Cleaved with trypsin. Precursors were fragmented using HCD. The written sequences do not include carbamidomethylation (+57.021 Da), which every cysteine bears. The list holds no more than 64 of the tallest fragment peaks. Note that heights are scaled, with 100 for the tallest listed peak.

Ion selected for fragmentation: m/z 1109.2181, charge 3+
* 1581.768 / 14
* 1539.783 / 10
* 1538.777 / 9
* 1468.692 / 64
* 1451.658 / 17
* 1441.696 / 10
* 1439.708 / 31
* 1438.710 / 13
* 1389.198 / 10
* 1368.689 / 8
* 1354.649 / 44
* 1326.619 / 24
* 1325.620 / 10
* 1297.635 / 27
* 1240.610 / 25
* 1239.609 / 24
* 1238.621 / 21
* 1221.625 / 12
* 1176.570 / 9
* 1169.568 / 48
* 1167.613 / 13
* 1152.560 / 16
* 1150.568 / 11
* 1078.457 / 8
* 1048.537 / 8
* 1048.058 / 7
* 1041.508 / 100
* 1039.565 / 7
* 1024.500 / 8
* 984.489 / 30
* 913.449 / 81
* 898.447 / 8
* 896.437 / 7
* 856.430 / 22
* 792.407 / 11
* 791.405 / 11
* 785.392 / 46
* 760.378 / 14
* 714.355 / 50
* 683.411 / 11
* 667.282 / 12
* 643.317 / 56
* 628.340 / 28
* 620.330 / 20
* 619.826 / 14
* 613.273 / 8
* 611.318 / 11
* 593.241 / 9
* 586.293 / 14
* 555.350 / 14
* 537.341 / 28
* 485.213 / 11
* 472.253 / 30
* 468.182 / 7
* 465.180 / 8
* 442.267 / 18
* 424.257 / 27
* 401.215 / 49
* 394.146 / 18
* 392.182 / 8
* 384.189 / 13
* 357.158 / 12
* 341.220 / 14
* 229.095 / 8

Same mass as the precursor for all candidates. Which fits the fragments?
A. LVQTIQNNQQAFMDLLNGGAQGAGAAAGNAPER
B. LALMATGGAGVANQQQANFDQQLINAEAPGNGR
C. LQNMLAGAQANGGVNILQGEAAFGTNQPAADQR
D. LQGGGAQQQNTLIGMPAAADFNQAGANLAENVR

Final answer: A, LVQTIQNNQQAFMDLLNGGAQGAGAAAGNAPER. Ion types: b and y; matched: 22 for A, 1 for B, 3 for C and 1 for D.

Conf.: 99%
Interpreted peaks: 401.215 y(3)+ | 472.253 y(4)+ | 586.293 y(5)+ | 643.317 y(6)+ | 714.355 y(7)+ | 785.392 y(8)+ | 856.430 y(9)+ | 913.449 y(10)+ | 984.489 y(11)+ | 1041.508 y(12)+ | 1169.568 y(13)+ | 1240.610 y(14)+ | 1297.635 y(15)+ | 1354.649 y(16)+ | 1468.692 y(17)+ | 1581.768 y(18)+ | 341.220 b(3)+ | 442.267 b(4)+ | 555.350 b(5)+ | 683.411 b(6)+ | 1039.565 b(9)+ | 1167.613 b(10)+ | 384.189 y(3)-NH3+ | 1451.658 y(17)-NH3+ | 424.257 b(4)-H2O+ | 537.341 b(5)-H2O+ | 1221.625 b(11)-NH3+ | 1368.689 b(12)-NH3+ | 229.095 internal-NN | 394.146 internal-FMD | 465.180 internal-AFMD | 485.213 internal-QNNQ
Probably co-isolated: DLYANTVLSGGTTMYPGIADR [z=2] - 392.182 b(3)+ | 628.340 y(6)+ | 791.405 y(7)+ | 1325.620 y(13)+ | 1438.710 y(14)+